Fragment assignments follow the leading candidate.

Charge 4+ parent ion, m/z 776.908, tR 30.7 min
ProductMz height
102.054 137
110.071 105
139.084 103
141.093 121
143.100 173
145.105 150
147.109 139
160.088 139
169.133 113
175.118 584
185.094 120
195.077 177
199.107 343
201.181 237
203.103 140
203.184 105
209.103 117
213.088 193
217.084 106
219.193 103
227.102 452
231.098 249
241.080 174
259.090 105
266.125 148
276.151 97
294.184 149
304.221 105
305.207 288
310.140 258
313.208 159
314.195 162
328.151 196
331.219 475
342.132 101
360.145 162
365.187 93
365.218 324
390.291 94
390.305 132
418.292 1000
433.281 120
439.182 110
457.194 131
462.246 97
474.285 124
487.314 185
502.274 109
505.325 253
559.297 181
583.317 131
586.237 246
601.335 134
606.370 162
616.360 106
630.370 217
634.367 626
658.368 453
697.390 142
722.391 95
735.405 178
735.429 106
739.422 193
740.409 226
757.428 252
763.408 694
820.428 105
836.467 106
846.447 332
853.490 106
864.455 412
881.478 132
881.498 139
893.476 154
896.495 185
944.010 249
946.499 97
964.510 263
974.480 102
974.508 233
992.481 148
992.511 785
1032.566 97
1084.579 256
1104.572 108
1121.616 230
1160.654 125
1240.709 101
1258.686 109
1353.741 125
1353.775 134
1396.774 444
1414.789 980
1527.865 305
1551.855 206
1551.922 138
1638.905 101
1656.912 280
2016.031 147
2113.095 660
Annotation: imm. E at 102.054, imm. H at 110.071, y1 at 175.118, internal-PE-CO at 199.107, internal-ET-CO at 203.103, internal-AH at 209.103, internal-ET-H2O at 213.088, internal-PE at 227.102, internal-ET at 231.098, internal-EE-H2O at 241.080, internal-EE at 259.090, internal-AHG at 266.125, internal-PET-H2O at 310.140, y2-H2O at 313.208, y2-NH3 at 314.195, internal-PET at 328.151, y2 at 331.219, internal-PPVA at 365.218, a1 at 390.305, b1 at 418.292, internal-PETE at 457.194, internal-PVAHG at 462.246, b2-H2O at 487.314, internal-PPVAH at 502.274, b2 at 505.325, internal-PPVAHG at 559.297, internal-PITDR at 583.317, a3 at 606.370, b3-H2O at 616.360, b3 at 634.367, y6-H2O at 739.422, y6-NH3 at 740.409, y6 at 757.428, b4 at 763.408, a5 at 836.467, b5-H2O at 846.447, b5 at 864.455, y16^2+ at 893.476, y8-NH3 at 896.495, y17^2+ at 944.010, b6-H2O at 974.508, b6 at 992.511, y9-H2O at 1032.566, y10-NH3 at 1104.572, y10 at 1121.616, y13-H2O at 1396.774, y13 at 1414.789, y14 at 1527.865, y15-H2O at 1638.905, y15 at 1656.912, y18 at 2016.031, y19 at 2113.095
Best match: [iTRAQ8plex]-ISEETQPETEELPPVAHGVPITDRR
Confidence: almost certain, 99%
Next best: nothing close
Molecular formula: C127[13C]7H218N37[15N]O46
Calculated mass: 3103.6093 Da
Explained intensity: 67%
Cleavages seen: 16 of 24
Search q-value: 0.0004
Taxon: Mus musculus
Neutral mass: 3103.603 Da

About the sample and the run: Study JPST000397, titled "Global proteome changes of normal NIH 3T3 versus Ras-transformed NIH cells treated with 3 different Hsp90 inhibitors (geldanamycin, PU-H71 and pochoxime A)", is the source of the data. Source species: Mus musculus. Digestion of the proteins employed trypsin. Acquired on TripleTOF 5600.